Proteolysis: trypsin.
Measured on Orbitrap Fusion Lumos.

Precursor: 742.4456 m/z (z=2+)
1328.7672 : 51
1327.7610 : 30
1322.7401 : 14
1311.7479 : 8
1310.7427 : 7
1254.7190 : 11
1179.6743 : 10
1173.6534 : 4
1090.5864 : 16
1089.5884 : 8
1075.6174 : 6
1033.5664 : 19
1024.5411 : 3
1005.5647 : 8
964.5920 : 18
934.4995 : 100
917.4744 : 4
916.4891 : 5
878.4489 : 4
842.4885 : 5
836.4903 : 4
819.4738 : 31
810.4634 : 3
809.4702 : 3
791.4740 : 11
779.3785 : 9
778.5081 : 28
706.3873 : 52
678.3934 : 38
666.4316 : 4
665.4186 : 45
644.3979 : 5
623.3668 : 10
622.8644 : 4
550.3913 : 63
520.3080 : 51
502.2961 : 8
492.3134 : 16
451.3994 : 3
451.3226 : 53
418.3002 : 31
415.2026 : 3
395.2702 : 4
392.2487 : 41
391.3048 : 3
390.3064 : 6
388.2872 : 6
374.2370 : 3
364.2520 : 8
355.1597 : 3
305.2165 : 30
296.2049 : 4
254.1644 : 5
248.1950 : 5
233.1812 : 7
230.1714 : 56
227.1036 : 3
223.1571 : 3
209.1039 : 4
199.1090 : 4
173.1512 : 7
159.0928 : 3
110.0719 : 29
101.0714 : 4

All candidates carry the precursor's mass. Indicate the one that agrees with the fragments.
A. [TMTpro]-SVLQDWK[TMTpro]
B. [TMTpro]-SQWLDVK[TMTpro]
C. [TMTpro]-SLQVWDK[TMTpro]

The answer is B, [TMTpro]-SQWLDVK[TMTpro].

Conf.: 99%
Fragment matches: Imm-Q = 101.0714, Imm-W = 159.0928, tag ion = 305.2165, a1 = 364.2520, b1 = 392.2487, int(WLD) = 415.2026, y1 = 451.3226, a2 = 492.3134, b2-H2O = 502.2961, b2 = 520.3080, y2 = 550.3913, y3 = 665.4186, a3 = 678.3934, b3 = 706.3873, y4 = 778.5081, a4 = 791.4740, b4 = 819.4738, b5-H2O = 916.4891, b5-NH3 = 917.4744, b5 = 934.4995, y5 = 964.5920, b6 = 1033.5664, y6-NH3 = 1075.6174